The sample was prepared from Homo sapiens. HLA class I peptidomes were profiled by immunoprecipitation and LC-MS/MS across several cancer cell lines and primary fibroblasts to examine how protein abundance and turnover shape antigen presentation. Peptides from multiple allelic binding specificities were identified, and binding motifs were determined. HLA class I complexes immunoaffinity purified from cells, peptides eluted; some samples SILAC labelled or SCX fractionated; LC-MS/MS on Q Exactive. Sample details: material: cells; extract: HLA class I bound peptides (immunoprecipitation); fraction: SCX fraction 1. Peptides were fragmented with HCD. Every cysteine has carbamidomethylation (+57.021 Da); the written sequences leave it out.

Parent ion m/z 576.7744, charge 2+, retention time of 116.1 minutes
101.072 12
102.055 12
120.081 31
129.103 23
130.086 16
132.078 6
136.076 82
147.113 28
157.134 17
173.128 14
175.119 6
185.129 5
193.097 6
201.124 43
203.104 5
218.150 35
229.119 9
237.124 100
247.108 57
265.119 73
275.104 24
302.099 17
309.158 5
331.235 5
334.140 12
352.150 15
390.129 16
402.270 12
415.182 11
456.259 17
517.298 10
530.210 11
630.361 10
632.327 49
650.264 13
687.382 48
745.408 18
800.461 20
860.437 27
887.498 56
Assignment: Q[Deamidated]YDIDDAIAK
P(correct): 0.99
Molecular formula: C50H77N11O20
Calculated monoisotopic mass: 1151.5346 Da
Precursor error: -0.3 ppm
Matched intensity: 55%
Backbone bonds with an ion: 8 of 9
From protein: Plectin (PLEC, Q15149)
Location: 4339-4348
Taxon: Homo sapiens
Neutral mass: 1151.534 Da
Fragment assignments:
102.055 a_1
129.103 y_1-H2O
130.086 y_1-NH3
136.076 immonium Y
147.113 y_1
157.134 internal-AI-CO
185.129 internal-AI
201.124 y_2-NH3
218.150 y_2
229.119 internal-DI
265.119 a_2
275.104 b_2-H2O
302.099 internal-DDA
331.235 y_3
390.129 b_3-H2O
402.270 y_4
415.182 internal-IDDA
517.298 y_5
632.327 y_6
745.408 y_7
860.437 y_8